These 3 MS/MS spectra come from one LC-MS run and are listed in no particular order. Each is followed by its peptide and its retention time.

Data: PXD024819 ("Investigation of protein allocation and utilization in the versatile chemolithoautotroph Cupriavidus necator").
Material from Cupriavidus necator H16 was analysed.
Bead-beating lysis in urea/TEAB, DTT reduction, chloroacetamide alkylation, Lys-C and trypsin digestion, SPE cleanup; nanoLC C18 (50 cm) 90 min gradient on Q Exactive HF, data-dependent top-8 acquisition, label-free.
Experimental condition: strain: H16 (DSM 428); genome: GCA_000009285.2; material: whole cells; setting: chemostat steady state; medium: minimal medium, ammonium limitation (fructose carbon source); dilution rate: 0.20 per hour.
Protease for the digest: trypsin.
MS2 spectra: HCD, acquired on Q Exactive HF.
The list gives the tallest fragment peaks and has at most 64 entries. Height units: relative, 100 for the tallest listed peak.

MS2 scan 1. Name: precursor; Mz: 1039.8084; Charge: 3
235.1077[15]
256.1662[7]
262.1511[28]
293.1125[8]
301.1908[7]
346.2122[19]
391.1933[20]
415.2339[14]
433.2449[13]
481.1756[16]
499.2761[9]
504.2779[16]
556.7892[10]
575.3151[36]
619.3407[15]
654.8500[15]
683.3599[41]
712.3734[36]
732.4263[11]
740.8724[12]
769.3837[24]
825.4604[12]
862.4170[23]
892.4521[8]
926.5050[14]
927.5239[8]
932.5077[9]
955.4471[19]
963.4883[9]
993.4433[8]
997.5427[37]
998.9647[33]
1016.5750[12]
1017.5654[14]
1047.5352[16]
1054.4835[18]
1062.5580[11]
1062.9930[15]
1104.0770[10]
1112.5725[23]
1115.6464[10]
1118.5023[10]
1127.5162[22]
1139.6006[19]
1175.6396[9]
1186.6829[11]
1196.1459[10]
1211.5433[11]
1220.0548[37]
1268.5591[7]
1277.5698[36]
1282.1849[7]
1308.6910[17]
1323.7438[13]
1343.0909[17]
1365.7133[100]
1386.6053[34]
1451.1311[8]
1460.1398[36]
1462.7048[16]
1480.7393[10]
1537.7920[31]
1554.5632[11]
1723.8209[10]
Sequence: VVFSMDGQEQSGEGEGN[Deamidated]GPVDATLHAIESR
P(correct): 99%
Labelled peaks: 235.1077 is FS internal | 262.1511 is y2+ | 346.2122 is b3+ | 391.1933 is y3+ | 415.2339 is b4-H2O+ | 433.2449 is b4+ | 481.1756 is FSMD internal | 499.2761 is y9++ | 504.2779 is y4+ | 556.7892 is y10++ | 575.3151 is y5+ | 654.8500 is y12++ | 683.3599 is y13++ | 712.3734 is y6+ | 740.8724 is y14++ | 769.3837 is y15++ | 825.4604 is y7+ | 862.4170 is y17++ | 926.5050 is y8+ | 955.4471 is y19++ | 993.4433 is b9+ | 997.5427 is y9+ | 998.9647 is y20++ | 1054.4835 is y21-NH3++ | 1062.9930 is y21++ | 1112.5725 is y10+ | 1118.5023 is y22-H2O++ | 1127.5162 is y22++ | 1211.5433 is y24-NH3++ | 1220.0548 is y24++ | 1268.5591 is y25-H2O++ | 1277.5698 is y25++ | 1308.6910 is y12+ | 1343.0909 is y26++ | 1365.7133 is y13+ | 1386.6053 is y27++ | 1451.1311 is y28-H2O++ | 1460.1398 is y28++ | 1480.7393 is y14+ | 1723.8209 is y17+
RT: 54.2 min

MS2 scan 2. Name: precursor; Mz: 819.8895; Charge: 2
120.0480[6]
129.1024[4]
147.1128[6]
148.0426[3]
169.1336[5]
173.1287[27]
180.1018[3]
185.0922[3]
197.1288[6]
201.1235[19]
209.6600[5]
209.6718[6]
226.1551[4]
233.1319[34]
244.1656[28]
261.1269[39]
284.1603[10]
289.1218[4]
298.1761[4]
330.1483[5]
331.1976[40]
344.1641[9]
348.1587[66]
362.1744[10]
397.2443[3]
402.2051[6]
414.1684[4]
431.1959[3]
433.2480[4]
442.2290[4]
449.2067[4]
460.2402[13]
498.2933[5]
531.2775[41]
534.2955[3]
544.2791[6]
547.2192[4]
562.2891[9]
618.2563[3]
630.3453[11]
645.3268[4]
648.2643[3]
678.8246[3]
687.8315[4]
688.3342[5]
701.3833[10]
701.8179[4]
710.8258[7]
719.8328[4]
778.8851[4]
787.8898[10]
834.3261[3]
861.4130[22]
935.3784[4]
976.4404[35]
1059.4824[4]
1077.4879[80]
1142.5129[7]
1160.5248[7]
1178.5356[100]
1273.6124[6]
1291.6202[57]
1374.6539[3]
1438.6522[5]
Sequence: SLM[Oxidation]LTTDC[Carbamidomethyl]AVAESPK
P(correct): 99%
Labelled peaks: 129.1024 is y1-H2O+ | 147.1128 is y1+ | 173.1287 is a2+ | 185.0922 is SP internal | 201.1235 is b2+ | 226.1551 is y2-H2O+ | 233.1319 is LM[Oxidation]-CO internal | 244.1656 is y2+ | 261.1269 is LM[Oxidation] internal | 284.1603 is b3-CH4SO+ | 330.1483 is b3-H2O+ | 331.1976 is y3+ | 344.1641 is M[Oxidation]LT-H2O internal | 348.1587 is b3+ | 362.1744 is M[Oxidation]LT internal | 397.2443 is b4-CH4SO+ | 442.2290 is y4-H2O+ | 460.2402 is y4+ | 498.2933 is b5-CH4SO+ | 531.2775 is y5+ | 534.2955 is a5+ | 544.2791 is b5-H2O+ | 562.2891 is b5+ | 630.3453 is y6+ | 645.3268 is b6-H2O+ | 687.8315 is y13-CH4SO++ | 688.3342 is y13-CH4SO++ isotope | 701.3833 is y7+ | 710.8258 is y13-H2O++ | 719.8328 is y13++ | 787.8898 is parent-CH4SO++ | 861.4130 is y8+ | 976.4404 is y9+ | 1059.4824 is y10-H2O+ | 1077.4879 is y10+ | 1160.5248 is y11-H2O+ | 1178.5356 is y11+ | 1273.6124 is y12-H2O+ | 1291.6202 is y12+ | 1374.6539 is y13-CH4SO+ | 1438.6522 is y13+
RT: 35.4 min

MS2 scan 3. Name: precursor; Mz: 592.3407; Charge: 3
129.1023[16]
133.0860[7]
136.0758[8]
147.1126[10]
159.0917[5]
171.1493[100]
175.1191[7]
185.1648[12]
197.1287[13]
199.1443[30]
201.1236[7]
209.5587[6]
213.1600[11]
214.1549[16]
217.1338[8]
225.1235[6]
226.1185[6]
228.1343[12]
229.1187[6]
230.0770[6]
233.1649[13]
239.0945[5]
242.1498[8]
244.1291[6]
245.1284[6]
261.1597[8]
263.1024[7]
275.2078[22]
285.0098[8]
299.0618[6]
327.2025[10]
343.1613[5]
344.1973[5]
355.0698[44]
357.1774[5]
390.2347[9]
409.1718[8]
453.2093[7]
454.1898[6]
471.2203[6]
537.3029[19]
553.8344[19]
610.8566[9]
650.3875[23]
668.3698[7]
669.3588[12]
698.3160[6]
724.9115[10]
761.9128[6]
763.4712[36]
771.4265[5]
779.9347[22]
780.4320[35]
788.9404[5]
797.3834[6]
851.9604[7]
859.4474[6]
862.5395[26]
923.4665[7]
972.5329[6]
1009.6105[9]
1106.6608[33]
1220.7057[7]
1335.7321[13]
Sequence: VVQLDNPFVLLFDKK
P(correct): 99%
Labelled peaks: 129.1023 is y1-H2O+ | 147.1126 is y1+ | 171.1493 is a2+ | 185.1648 is VL-CO internal | 199.1443 is b2+ | 201.1236 is LD-CO internal | 213.1600 is VL internal | 214.1549 is QL-CO internal | 217.1338 is PF-CO internal | 228.1343 is VQ internal | 229.1187 is LD internal | 230.0770 is DN internal | 233.1649 is LF-CO internal | 242.1498 is QL internal | 244.1291 is DK internal | 245.1284 is PF internal | 261.1597 is LF internal | 263.1024 is FD internal | 275.2078 is y2+ | 327.2025 is b3+ | 343.1613 is LDN internal | 344.1973 is PFV internal | 357.1774 is QLD internal | 390.2347 is y3+ | 471.2203 is QLDN internal | 537.3029 is y4+ | 553.8344 is y9++ | 610.8566 is y10++ | 650.3875 is y5+ | 668.3698 is y11++ | 669.3588 is b6+ | 724.9115 is y12++ | 763.4712 is y6+ | 779.9347 is y13-H2O++ | 780.4320 is y13-NH3++ | 788.9404 is y13++ | 862.5395 is y7+ | 1009.6105 is y8+ | 1106.6608 is y9+ | 1220.7057 is y10+ | 1335.7321 is y11+
RT: 61.9 min